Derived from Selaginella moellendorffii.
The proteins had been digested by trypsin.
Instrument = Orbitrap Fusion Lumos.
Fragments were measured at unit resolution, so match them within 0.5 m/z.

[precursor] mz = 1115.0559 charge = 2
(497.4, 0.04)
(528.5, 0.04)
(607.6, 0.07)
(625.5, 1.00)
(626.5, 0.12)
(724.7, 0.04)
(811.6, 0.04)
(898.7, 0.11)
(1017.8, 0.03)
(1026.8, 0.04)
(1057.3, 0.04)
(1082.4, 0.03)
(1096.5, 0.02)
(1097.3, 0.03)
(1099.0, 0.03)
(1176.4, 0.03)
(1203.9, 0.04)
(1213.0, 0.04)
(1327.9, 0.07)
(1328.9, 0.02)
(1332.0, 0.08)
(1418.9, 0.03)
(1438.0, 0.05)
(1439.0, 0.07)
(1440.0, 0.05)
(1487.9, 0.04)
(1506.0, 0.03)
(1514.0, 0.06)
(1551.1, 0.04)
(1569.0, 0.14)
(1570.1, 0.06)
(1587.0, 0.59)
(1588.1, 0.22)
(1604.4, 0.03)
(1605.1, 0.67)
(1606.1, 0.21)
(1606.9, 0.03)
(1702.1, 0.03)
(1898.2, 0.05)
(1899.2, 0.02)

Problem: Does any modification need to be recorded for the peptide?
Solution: Modifications to report: none.

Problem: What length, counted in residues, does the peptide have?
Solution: It has 21 residues.

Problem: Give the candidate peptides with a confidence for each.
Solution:
1) VLVESSTGEDWQSSVPPVQGK (0.99)

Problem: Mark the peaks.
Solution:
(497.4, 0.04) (unassigned)
(528.5, 0.04) (unassigned)
(607.6, 0.07) (y6-H2O)
(625.5, 1.00) (y6)
(626.5, 0.12) (y6+i)
(724.7, 0.04) (y7)
(811.6, 0.04) (y8)
(898.7, 0.11) (y9)
(1017.8, 0.03) (b10)
(1026.8, 0.04) (y10)
(1057.3, 0.04) (unassigned)
(1082.4, 0.03) (unassigned)
(1096.5, 0.02) (unassigned)
(1097.3, 0.03) (unassigned)
(1099.0, 0.03) (unassigned)
(1176.4, 0.03) (unassigned)
(1203.9, 0.04) (b11)
(1213.0, 0.04) (y11)
(1327.9, 0.07) (y12)
(1328.9, 0.02) (y12+i)
(1332.0, 0.08) (b12)
(1418.9, 0.03) (b13)
(1438.0, 0.05) (unassigned)
(1439.0, 0.07) (y13-H2O)
(1440.0, 0.05) (y13-H2O+i)
(1487.9, 0.04) (b14-H2O)
(1506.0, 0.03) (b14)
(1514.0, 0.06) (y14)
(1551.1, 0.04) (unassigned)
(1569.0, 0.14) (unassigned)
(1570.1, 0.06) (unassigned)
(1587.0, 0.59) (b15-H2O)
(1588.1, 0.22) (b15-H2O+i)
(1604.4, 0.03) (unassigned)
(1605.1, 0.67) (b15)
(1606.1, 0.21) (b15+i)
(1606.9, 0.03) (unassigned)
(1702.1, 0.03) (unassigned)
(1898.2, 0.05) (b18)
(1899.2, 0.02) (b18+i)

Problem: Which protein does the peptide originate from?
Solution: Methanethiol oxidase (SELMODRAFT_271613, D8SIT4), residues 366 to 386; number of other genes with the same peptide: 1.